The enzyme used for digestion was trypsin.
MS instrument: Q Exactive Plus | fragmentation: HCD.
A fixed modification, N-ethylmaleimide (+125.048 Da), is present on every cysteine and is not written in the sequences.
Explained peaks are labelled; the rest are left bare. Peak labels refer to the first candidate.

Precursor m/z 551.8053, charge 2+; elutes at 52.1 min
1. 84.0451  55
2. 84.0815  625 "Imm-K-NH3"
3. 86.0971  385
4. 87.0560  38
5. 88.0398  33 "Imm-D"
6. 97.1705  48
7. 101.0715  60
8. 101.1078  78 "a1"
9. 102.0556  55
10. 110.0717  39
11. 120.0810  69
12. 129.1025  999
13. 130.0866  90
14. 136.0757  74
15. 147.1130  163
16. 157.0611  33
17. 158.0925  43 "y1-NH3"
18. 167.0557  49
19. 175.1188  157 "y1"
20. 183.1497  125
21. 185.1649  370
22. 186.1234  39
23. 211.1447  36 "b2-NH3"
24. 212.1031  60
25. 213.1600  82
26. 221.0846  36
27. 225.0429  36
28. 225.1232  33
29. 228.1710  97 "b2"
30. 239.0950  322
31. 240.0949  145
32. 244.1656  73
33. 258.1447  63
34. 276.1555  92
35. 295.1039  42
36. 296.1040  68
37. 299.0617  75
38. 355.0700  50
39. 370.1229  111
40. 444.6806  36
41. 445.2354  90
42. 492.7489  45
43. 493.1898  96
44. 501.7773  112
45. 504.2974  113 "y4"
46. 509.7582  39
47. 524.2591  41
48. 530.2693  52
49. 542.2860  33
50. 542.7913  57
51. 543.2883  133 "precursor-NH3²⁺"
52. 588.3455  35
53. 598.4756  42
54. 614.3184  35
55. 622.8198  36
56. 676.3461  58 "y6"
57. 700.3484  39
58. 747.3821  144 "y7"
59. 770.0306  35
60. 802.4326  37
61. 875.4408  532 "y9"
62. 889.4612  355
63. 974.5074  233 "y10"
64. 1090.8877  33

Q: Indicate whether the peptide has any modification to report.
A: Modifications to report: none.

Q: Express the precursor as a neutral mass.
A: The value is 1101.596 Da, the product of (m/z − 1.00728) and 2.

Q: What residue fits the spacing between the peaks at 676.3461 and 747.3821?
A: The step is 71.0360; alanine (A) has residue mass 71.0371 and matches it.

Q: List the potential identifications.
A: KVGAAGDVVMR
Confidence: 0.99
Other possibilities: none